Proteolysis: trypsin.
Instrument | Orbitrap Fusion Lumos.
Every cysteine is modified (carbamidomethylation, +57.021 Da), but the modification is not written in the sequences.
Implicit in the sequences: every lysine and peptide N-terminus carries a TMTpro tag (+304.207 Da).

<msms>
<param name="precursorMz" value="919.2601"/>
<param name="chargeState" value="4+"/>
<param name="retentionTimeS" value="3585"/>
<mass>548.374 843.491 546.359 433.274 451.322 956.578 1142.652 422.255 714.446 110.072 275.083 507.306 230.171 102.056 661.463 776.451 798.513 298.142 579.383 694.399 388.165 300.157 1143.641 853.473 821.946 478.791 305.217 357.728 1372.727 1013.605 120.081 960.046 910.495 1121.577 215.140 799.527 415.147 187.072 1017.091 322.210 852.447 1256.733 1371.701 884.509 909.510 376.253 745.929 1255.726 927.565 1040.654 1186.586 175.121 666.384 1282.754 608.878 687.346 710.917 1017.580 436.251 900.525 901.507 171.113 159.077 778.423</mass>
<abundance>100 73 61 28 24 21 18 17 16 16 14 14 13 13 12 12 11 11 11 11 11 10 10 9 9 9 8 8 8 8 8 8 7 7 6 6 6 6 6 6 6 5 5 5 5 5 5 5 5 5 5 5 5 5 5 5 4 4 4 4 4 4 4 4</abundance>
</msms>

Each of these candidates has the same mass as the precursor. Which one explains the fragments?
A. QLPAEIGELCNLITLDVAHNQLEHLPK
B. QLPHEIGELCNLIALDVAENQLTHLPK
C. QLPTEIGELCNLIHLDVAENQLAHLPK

QLPAEIGELCNLITLDVAHNQLEHLPK, candidate A.

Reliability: good
Fragment annotation: 548.374 y2 | 843.491 b5 | 546.359 b2 | 433.274 b1 | 451.322 y1 | 956.578 b6 | 1142.652 b8 | 714.446 b4 | 110.072 immonium H | 275.083 int(CN) | 102.056 immonium E | 661.463 y3 | 798.513 y4 | 298.142 int(PAE) | 388.165 int(LCN) | 300.157 int(EIG) | 305.217 cleaved tag | 1013.605 b7 | 960.046 y14++ | 215.140 int(IT) | 187.072 int(GE) | 1256.733 b9 iso1 | 909.510 y13++ | 745.929 y10++ | 1255.726 b9 | 927.565 y5 | 1040.654 y6 | 1282.754 y8 | 900.525 y13-H2O++ | 171.113 int(IG) | 159.077 int(GE-CO)